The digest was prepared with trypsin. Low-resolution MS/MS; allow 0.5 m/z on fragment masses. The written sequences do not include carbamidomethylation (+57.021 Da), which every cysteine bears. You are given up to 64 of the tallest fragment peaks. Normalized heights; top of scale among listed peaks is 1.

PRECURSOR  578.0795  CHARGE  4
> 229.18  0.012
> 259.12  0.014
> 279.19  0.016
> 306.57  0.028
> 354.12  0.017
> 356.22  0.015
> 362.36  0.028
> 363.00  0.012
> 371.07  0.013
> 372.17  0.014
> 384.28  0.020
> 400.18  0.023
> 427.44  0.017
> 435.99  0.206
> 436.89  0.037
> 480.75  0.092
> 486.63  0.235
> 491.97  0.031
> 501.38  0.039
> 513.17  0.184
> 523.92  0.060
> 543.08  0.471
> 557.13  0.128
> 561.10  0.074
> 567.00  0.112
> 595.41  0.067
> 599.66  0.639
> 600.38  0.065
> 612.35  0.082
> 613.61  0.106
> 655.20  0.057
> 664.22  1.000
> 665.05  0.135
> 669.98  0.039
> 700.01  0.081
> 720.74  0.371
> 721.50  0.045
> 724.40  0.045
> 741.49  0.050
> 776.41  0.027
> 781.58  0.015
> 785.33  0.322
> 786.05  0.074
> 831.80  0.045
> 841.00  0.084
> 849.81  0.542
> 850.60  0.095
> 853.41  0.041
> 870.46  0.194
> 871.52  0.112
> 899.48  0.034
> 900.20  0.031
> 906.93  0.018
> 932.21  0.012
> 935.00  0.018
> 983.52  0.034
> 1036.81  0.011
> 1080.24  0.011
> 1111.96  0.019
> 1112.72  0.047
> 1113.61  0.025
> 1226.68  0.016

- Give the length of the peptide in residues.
  21 residues.

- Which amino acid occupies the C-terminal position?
  Lysine [K].

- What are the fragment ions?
  486.63 is y9^2 | 543.08 is y10^2 +I | 400.18 is y11^3 +L | 664.22 is y12^2 +E | 480.75 is y13^3 +L | 785.33 is y14^2 +E | 523.92 is y14^3 | 849.81 is y15^2 +E | 567.00 is y15^3 | 700.01 is y19^3 | 513.17 is b5 | 612.35 is b6 +V | 741.49 is b7 +E | 983.52 is b9 +EL | 1112.72 is b10 +E | 613.61 is b11^2 +L | 669.98 is b12^2 +I | 724.40 is b7-17 | 435.99 is y8^2 or b8^2 | 557.13 is y5 or b10^2 | 599.66 is y11^2 or y16^3 | 720.74 is y13^2 or b13^2 | 870.46 is y8 or b8 | 1113.61 is b10+i

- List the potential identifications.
  1) VLDNAVEELELITGQKPLVTK (firm)

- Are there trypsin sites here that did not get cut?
  Zero.

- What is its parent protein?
  Large ribosomal subunit protein uL5 (rplE, A6QJ80), residues 49 to 69.

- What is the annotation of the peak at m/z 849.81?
  The annotation at m/z 849.81 is y15^2, which stands for the last 15 residues (EELELITGQKPLVTK), charge 2+.